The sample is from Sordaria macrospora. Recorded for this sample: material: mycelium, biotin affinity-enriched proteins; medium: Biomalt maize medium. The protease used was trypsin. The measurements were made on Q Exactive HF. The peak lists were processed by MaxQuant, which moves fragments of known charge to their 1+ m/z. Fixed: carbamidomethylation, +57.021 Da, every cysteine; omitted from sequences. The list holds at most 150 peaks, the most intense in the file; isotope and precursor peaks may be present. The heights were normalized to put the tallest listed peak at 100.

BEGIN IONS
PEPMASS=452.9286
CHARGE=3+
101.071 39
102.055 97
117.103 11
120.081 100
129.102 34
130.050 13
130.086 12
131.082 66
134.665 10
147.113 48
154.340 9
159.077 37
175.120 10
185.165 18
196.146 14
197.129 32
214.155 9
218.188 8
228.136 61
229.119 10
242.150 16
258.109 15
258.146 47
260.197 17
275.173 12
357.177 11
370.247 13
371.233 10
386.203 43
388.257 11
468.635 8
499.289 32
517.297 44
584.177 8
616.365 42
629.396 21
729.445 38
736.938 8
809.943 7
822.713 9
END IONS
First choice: SAVQIELVEQLK
ID confidence: 99%
Modified residues: none; Molecular formula: C60H105N15O20; Intensity explained: 72%; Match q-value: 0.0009; Protein match: Kinesin-like protein (SMACR_04781, A0A8S9A8R2); Residues: 679-690; Measured neutral mass: 1355.764 Da; Residues the ladder does not order: S1-A2
Annotated peaks: 101.071 [Q immonium], 102.055 [E immonium], 129.102 [y1-H2O], 130.086 [y1-NH3], 131.082 [a2], 147.113 [y1], 159.077 [b2], 214.155 [internal QI-CO], 228.136 [internal VQ], 229.119 [internal VE], 242.150 [internal QI], 258.109 [internal EQ], 258.146 [b3], 260.197 [y2], 357.177 [internal VEQ], 370.247 [y3-H2O], 371.233 [y3-NH3], 386.203 [b4], 388.257 [y3], 499.289 [b5], 517.297 [y4], 616.365 [y5], 729.445 [y6]